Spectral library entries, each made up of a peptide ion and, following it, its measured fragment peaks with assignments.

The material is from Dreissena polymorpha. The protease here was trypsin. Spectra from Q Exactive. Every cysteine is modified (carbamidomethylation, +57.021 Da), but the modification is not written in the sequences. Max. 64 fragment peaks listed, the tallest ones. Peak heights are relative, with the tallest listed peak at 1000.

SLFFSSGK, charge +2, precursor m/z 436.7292
69.070 18
70.066 107
72.081 208
84.045 26
84.081 131 imm K-NH3
86.097 942 imm L/I
87.056 55
98.985 18
101.072 18
102.055 15
115.087 26
120.081 554 imm F
120.091 22
127.086 15
128.107 21
129.102 160 y1-H2O
130.065 18
130.086 55 y1-NH3
136.075 90
147.113 91 y1
157.134 159
169.133 65
173.128 1000 a2
175.119 128
185.128 80
185.164 165
186.123 22 y2-H2O
187.144 21
193.096 23
197.129 48
201.123 193 b2
204.134 122 y2
213.159 15
215.139 24
218.150 71
233.165 16
267.116 48
267.149 129 internal-FF-CO
291.166 158 y3
295.109 57
295.143 49 internal-FF
304.127 17
365.219 49
378.198 266 y4
382.173 25 internal-FFS
389.250 18
455.783 113
506.305 22
507.249 26
525.266 163 y5
530.311 17
562.845 24
615.410 17
659.321 27
672.332 218 y6
Conf.: 99%

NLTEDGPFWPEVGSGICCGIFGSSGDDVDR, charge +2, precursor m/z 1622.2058
228.134 60 b2
245.129 55 internal-PF
290.146 38 y2
302.151 55 internal-GPF
311.172 41 b3-H2O
326.171 33 internal-PEV
389.219 122 y3
417.178 32 internal-DGPF
431.208 49 internal-PFW
460.234 45
488.230 59 internal-GPFW
500.214 58
504.242 190 y4
528.206 40
573.250 30 b5
585.244 30
603.258 51
612.253 55
619.272 42 y5
629.256 48
676.290 86 y6
714.304 58
732.305 43
763.323 121 y7
771.335 30
815.337 32
833.349 33
839.359 65
850.354 87 y8
856.384 79 b8-H2O
857.372 92 b8-NH3
874.396 91 b8
907.376 274 y9
1014.469 30
1015.458 43
1016.475 54
1025.441 64
1032.481 48 a9
1042.464 92 b9-H2O
1043.455 118 b9-NH3
1054.445 320 y10
1060.474 159 b9
1092.474 55 y21 2+
1130.500 42
1167.529 43 y11
1185.518 43 y22 2+
1224.550 109 y12
1384.583 89 y13
1544.613 203 y14
1657.699 37 y15
1714.721 126 y16
1801.760 87 y17
1840.782 31
1841.759 33 y18-NH3
1858.782 460 y18
1859.762 327
1860.734 109
1957.851 143 y19
1959.821 38
2009.832 63
2086.880 53 y20
2165.945 80 y21-H2O
2183.955 1000 y21
2370.041 101
Conf.: 99%

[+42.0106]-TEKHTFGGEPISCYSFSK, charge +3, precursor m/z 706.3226
147.113 109 y1
157.097 141
173.128 52
175.119 110
183.149 576 internal-PI-CO
203.066 54
211.144 139 internal-PI
216.134 67 y2-H2O
227.102 154 internal-EP
231.123 119
234.145 193 y2
235.107 67 internal-SF
239.114 69 internal-HT
240.133 50
248.070 126 internal-SC
255.098 53 b2-H2O
262.150 109
284.124 65 internal-GEP
298.175 60 internal-PIS
341.144 94 internal-GGEP
379.693 54
381.214 173 y3
411.128 80
448.216 142
465.161 76
468.244 210 y4
480.155 82
501.239 98
506.224 68 b9-H2O 2+
515.231 102 b9 2+
520.251 208 b4-H2O
537.299 53
544.759 121 y9 2+
545.255 71
554.759 69 b10-H2O 2+
563.760 213 b10 2+
577.258 92
585.828 94
621.294 71 b5-H2O
629.261 94
631.308 185 y5
639.311 144 b5
678.304 410
757.366 115
768.363 62 b6-H2O
776.368 65
786.376 56 b6
791.372 320
878.370 1000 y7
886.405 55
889.411 70
900.423 91 b8
906.415 320
983.457 60
991.455 217 y8
1001.466 87 a9
1011.450 126 b9-H2O
1029.460 277 b9
1053.483 188
1073.601 75
1088.507 362 y9
1090.499 74
1168.510 124
1255.543 215
Conf.: 90%